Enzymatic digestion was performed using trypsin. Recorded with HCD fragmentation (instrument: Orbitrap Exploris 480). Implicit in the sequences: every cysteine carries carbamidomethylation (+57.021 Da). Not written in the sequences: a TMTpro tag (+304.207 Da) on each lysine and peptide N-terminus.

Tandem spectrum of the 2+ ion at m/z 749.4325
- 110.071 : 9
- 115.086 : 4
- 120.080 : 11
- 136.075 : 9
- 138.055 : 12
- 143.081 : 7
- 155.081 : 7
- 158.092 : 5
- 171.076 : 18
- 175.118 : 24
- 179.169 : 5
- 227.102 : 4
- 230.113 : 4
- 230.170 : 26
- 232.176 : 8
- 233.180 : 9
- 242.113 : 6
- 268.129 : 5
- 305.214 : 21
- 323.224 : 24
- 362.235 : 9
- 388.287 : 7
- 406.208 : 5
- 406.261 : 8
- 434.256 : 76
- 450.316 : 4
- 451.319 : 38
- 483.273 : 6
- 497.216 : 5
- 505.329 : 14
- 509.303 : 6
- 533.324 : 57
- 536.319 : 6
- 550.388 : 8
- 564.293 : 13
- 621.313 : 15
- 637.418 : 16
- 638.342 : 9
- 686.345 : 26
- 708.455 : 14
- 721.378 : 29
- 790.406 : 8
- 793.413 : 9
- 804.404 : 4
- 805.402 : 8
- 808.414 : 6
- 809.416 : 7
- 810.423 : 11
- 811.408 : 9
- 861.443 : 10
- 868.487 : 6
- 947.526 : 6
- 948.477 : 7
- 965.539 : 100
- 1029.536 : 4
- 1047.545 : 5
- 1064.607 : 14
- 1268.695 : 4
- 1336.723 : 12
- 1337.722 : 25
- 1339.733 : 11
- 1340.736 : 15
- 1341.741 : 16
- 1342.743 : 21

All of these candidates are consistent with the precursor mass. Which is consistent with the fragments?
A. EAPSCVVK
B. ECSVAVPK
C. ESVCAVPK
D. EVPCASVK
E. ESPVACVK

Selected: D, EVPCASVK. b and y ions matched: 6 for A, 4 for B, 4 for C, 14 for D and 6 for E.

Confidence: near certain
Interpreted peaks:
305.214: intact tag
406.261: a1
434.256: b1
451.319: y1
483.273: y6++
505.329: a2
533.324: b2
550.388: y2
637.418: y3
708.455: y4
790.406: b4
861.443: b5
868.487: y5
947.526: y6-H2O
948.477: b6
965.539: y6
1029.536: b7-H2O
1047.545: b7
1064.607: y7